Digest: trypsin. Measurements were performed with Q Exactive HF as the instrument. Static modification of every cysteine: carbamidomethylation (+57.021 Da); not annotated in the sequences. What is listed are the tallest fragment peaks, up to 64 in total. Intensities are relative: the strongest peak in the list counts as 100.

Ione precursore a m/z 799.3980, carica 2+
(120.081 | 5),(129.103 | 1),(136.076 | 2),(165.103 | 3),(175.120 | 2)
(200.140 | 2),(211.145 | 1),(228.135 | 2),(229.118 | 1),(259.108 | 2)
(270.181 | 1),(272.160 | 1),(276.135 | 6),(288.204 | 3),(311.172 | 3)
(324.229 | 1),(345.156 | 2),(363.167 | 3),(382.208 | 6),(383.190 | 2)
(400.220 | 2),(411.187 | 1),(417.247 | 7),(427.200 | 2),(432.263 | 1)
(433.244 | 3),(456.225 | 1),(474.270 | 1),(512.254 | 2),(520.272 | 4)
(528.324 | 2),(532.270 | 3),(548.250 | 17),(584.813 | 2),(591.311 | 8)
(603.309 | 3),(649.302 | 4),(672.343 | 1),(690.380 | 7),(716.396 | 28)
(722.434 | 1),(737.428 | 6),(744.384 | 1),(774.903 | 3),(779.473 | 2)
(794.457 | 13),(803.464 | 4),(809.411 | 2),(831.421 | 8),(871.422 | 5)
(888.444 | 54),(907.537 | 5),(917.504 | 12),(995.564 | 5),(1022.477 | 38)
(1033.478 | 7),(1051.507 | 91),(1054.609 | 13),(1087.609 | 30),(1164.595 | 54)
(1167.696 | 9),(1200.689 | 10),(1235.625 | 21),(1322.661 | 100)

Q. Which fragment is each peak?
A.
mz,ion
175.120,y1 +R
288.204,y2 +L
417.247,y3 +E
532.270,y4 +D
603.309,y5 +A
716.396,y6 +L
831.421,y7 +D
888.444,y8 +G
1051.507,y9 +Y
1164.595,y10 +L
1235.625,y11 +A
1322.661,y12 +S
276.135,b2 +FQ
363.167,b3 +S
400.220,y3-NH3
871.422,y8-NH3
259.108,b2-NH3
345.156,b3-H2O
229.118,internal DL
272.160,internal SAL
120.081,immonium F
136.076,immonium Y

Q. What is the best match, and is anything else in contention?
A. FQSALYGDLADELR (very high, 99%)

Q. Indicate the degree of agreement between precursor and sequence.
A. The computed m/z is 799.3965; the error is therefore +1.9 ppm.

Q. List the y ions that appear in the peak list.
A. y1, y2, y3, y4, y5, y6, y7, y8, y9, y10, y11 and y12.

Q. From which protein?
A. Putative GCN1 (BN1205_024090, A0A0F7UX84, Toxoplasma gondii), residues 1190 to 1203.

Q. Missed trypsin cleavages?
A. It has none.